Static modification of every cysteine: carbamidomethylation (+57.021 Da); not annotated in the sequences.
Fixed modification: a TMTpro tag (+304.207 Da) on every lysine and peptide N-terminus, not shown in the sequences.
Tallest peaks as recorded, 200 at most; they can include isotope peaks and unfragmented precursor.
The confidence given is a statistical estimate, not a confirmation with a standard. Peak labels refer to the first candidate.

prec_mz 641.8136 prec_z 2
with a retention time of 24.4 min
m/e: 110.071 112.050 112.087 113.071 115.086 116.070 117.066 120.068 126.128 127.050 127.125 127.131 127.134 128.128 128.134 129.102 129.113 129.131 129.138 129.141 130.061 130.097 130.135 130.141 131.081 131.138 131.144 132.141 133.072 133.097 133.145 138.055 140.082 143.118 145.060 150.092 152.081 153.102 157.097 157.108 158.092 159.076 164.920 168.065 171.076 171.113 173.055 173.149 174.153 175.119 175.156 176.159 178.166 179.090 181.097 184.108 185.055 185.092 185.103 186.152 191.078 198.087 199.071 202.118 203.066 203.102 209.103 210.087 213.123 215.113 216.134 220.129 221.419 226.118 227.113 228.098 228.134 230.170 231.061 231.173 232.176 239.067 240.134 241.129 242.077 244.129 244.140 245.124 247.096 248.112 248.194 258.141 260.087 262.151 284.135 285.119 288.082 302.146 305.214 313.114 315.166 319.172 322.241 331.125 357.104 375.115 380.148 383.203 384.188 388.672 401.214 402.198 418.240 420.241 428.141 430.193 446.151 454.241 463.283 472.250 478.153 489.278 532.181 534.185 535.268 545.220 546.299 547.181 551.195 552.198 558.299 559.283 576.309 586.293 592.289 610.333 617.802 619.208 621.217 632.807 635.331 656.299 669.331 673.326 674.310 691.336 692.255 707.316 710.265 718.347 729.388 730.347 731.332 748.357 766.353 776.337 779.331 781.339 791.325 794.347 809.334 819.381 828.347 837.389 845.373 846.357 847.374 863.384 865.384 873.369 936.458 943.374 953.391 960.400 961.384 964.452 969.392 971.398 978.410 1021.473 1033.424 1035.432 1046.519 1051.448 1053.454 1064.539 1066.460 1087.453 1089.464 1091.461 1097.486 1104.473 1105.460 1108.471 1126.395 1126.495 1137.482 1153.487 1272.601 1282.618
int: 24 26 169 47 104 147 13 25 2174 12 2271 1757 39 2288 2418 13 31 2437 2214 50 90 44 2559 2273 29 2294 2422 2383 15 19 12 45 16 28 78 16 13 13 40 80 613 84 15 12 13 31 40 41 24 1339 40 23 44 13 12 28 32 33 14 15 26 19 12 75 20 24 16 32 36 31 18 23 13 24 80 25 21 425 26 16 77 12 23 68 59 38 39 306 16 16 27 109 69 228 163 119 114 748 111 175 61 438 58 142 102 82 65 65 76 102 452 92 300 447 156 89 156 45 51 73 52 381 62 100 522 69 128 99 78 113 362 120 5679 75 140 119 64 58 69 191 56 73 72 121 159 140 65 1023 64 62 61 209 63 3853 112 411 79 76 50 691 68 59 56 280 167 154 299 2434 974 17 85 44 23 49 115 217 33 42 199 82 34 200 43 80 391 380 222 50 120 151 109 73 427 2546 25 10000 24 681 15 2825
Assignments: immonium R-NH3 at 112.087 | internal-GS-CO at 117.066 | reporter at 126.128 | internal-GS-H2O at 127.050 | reporter at 127.125 | reporter at 127.131 | reporter at 127.134 | reporter at 128.128 | reporter at 128.134 | internal-VG-CO at 129.102 | immonium R at 129.113 | reporter at 129.131 | reporter at 129.138 | reporter at 129.141 | reporter at 130.135 | reporter at 130.141 | internal-SA-CO at 131.081 | reporter at 131.138 | reporter at 131.144 | reporter at 132.141 | reporter at 133.145 | internal-AV-CO at 143.118 | internal-GS at 145.060 | internal-VG at 157.097 | y1-H2O at 157.108 | y1-NH3 at 158.092 | internal-SA at 159.076 | internal-AV at 171.113 | internal-DG at 173.055 | y1 at 175.119 | internal-DS-H2O at 185.055 | internal-DS at 203.066 | internal-VGS-H2O at 226.118 | internal-AVG at 228.134 | internal-GDS-H2O at 242.077 | internal-VGS at 244.129 | y2-H2O at 244.140 | y2-NH3 at 245.124 | internal-GDS at 260.087 | y2 at 262.151 | internal-DGD at 288.082 | y3-NH3 at 302.146 | intact tag at 305.214 | internal-SAVG at 315.166 | y3 at 319.172 | internal-GDSA at 331.125 | internal-DGDS at 375.115 | y4-NH3 at 401.214 | y4 at 418.240 | b1 at 420.241 | y5-NH3 at 472.250 | y5 at 489.278 | b2 at 535.268 | y6-H2O at 558.299 | y6-NH3 at 559.283 | y6 at 576.309 | b3 at 592.289 | parent-H2O 2+ at 632.807 | y7-H2O at 673.326 | y7-NH3 at 674.310 | y7 at 691.336 | b4 at 707.316 | y8-H2O at 730.347 | y8-NH3 at 731.332 | y8 at 748.357 | a5 at 766.353 | b5-H2O at 776.337 | b5 at 794.347 | a6 at 837.389 | y9-H2O at 845.373 | y9-NH3 at 846.357 | b6-H2O at 847.374 | y9 at 863.384 | b6 at 865.384 | a7 at 936.458 | b7 at 964.452 | b8 at 1021.473 | parent at 1282.618
ID: DDGDSAVGSR
Estimated probability: 99%
Mods: only the fixed ones; Theoretical neutral mass: 1281.6122 Da; Error: +0.4 ppm; Matched intensity: 72%; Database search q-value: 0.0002; From protein: Enhancer of mRNA-decapping protein 4 (Edc4, Q3UJB9); Observed mass: 1281.613 Da; Residues the ladder does not order: none

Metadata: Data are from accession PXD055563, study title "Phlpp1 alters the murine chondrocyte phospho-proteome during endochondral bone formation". The sample comes from Mus musculus. Experimental condition: material: chondrocytes; extract: total protein (unenriched); fraction: 02. Peptides were produced with trypsin as the protease. Run on Orbitrap Fusion Lumos.